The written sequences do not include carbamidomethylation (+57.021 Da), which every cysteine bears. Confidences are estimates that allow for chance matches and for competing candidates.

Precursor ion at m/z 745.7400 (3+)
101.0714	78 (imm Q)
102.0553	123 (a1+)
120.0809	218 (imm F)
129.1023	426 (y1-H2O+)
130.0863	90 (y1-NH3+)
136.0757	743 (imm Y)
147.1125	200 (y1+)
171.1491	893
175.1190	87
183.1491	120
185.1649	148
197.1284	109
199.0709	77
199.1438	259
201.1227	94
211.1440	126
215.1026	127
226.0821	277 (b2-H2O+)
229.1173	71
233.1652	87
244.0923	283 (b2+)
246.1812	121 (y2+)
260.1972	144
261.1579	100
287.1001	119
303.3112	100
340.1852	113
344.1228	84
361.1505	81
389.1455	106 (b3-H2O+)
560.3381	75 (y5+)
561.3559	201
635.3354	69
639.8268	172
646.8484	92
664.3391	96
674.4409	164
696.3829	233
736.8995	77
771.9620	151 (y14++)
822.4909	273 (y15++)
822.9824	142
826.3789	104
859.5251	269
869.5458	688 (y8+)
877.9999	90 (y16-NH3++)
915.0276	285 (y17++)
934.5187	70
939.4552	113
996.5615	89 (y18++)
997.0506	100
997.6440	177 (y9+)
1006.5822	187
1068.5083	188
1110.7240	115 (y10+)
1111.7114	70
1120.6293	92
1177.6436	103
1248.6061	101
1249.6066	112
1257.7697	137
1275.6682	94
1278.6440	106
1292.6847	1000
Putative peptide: ENYGQTADVFLKPVINSIVK
Estimated confidence: almost certain, 99%
Mods: none
Precursor mass error: +1.6 ppm
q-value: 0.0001
Residues whose order the peaks leave open: E1-N2, G4-Q5, A7-F10, P13-I15, N16-I18

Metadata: Digest: trypsin. Acquired with HCD fragmentation.